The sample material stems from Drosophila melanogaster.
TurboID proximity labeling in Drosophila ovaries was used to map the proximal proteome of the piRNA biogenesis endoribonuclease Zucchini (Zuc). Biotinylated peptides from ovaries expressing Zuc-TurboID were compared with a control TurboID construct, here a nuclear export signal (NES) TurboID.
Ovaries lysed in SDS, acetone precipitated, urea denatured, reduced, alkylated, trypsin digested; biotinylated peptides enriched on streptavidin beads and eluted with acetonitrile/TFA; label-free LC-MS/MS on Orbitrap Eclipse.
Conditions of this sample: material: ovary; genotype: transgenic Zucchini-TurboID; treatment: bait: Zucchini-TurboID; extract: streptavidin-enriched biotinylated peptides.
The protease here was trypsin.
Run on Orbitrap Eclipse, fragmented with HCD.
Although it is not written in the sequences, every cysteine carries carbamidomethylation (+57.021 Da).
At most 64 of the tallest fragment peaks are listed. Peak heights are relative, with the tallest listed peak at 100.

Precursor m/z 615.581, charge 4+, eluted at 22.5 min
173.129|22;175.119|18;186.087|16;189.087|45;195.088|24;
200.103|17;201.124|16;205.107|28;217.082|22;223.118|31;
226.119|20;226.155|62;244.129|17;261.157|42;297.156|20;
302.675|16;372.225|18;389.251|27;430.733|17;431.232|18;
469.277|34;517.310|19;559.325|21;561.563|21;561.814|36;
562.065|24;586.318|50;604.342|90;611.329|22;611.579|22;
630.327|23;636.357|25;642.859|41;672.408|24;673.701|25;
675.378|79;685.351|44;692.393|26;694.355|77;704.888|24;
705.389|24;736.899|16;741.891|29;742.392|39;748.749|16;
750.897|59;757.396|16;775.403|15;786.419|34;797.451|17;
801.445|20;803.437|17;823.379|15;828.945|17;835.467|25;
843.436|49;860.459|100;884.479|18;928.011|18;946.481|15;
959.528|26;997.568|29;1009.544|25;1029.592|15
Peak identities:
- y2 +NK, 261.157
- y3 +K, 389.251
- y4 +Q, 517.310
- y5 +S, 604.342
- y5^2+, 302.675
- y6 +A, 675.378
- y7 +Q, 803.437
- y8 +G, 860.459
- y8^2+, 430.733
- y9 +V, 959.528
- y12^2+ +AQL, 636.357
- y13^2+ +H, 704.888
- y14^2+ +Y, 786.419
- y17^2+ +GLI, 928.011
- y18^2+ +Y, 1009.544
- y20^4+ +PK, 561.563
- b2 +DT, 217.082
- b7, 775.403
- b11^2+, 630.327
- b12^2+ +Q, 694.355
- b13^2+ +L, 750.897
- b15^2+ +VG, 828.945
- y2-NH3, 244.129
- y3-NH3, 372.225
- y8-NH3, 843.436
- b12-H2O^2+, 685.351
- b13-H2O^2+, 741.891
- a2, 189.087
- parent-NH3^4+, 611.329
- internal GQ, 186.087
- internal AQ, 200.103
- internal PK, 226.155
- internal PKYGL, 559.325
- internal PKYGLI, 672.408
- y8^2+ 13C, 431.232
- y20^4+ 13C, 561.814
- y20^4+ 13C2, 562.065
- parent-NH3^4+ 13C, 611.579
- y13^2+ 13C, 705.389
- b13-H2O^2+ 13C, 742.392
Assignment: DTPKYGLIYHAQLVGQASQKNK
Certainty: almost certain, 99%
Chemical formula: C110H175N31O33
Intensity explained: 70%
Cleavages seen: 17 of 21
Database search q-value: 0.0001
Neutral mass: 2458.295 Da
Residues the ladder does not order: D1-T2, P3-K4, G6-L7, N21-K22